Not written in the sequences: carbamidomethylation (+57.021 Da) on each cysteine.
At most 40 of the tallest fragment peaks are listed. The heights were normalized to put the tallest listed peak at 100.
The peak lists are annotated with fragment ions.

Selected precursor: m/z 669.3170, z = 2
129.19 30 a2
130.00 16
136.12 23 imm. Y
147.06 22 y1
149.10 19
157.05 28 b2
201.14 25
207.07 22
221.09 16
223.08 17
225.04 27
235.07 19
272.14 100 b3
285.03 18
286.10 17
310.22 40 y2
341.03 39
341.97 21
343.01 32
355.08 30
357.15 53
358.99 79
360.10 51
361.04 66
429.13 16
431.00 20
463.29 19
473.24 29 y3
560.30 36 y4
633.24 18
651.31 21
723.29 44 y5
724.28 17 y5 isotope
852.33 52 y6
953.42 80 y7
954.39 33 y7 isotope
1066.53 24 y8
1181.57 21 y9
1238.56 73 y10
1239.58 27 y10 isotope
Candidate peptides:
- VGDLTEYSYYK, high, 99%
Calculated monoisotopic mass: 1336.6187 Da
Error: +0.6 ppm
Explained intensity: 51%
Bond coverage: 10 of 10
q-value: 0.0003
From protein: GRAM domain-containing protein (LOC101253700, A0A3Q7H727)
Position in protein: 193-203
Species: Solanum lycopersicum
Neutral mass: 1336.619 Da

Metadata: Organism: Solanum lycopersicum. Plastoglobules isolated by sucrose gradient flotation, acetone precipitated, miST digestion with LysC/trypsin, SCX cleanup, nanoLC-MS/MS on Orbitrap Exploris 480. Experimental condition: strain: Micro-Tom; material: fruit plastoglobules. Enzyme used for proteolysis: trypsin. Source instrument: Orbitrap Exploris 480. Low-resolution MS/MS; allow 0.5 m/z on fragment masses.